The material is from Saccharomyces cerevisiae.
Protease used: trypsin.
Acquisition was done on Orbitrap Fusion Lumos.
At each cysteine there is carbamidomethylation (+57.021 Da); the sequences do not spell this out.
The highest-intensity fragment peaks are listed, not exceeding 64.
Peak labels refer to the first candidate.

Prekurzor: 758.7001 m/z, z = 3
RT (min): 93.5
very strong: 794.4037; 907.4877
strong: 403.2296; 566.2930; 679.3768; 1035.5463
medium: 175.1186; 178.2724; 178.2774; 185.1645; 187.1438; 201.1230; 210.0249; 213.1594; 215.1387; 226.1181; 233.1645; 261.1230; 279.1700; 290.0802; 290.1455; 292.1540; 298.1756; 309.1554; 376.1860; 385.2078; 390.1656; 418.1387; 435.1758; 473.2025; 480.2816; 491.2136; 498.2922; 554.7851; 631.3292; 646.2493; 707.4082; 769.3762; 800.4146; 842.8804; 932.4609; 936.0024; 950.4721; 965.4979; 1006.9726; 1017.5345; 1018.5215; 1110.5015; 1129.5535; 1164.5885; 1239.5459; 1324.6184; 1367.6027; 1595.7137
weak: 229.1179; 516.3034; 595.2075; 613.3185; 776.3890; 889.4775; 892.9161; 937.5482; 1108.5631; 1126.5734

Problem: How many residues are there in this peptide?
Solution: Residue count: 18.

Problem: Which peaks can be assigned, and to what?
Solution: {"y1": 175.1186, "IT-CO internal": 187.1438, "SL internal": 201.1230, "IT internal": 215.1387, "LD internal": 229.1179, "CE internal": 290.0802, "y2": 290.1455, "y3": 403.2296, "CEQ internal": 418.1387, "y4": 566.2930, "y5": 679.3768, "y6-H2O": 776.3890, "y6": 794.4037, "y7-H2O": 889.4775, "y14-H2O^2": 892.9161, "y7": 907.4877, "y8-H2O": 1017.5345, "y8-NH3": 1018.5215, "y8": 1035.5463, "y9": 1164.5885, "y10": 1324.6184}

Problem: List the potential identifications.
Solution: RITTSLDYCEQLDLYLDR
Assignment confidence: strong, 90%

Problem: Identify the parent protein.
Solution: DNA replication regulator SLD3 (SLD3, P53135), residues 332 to 349.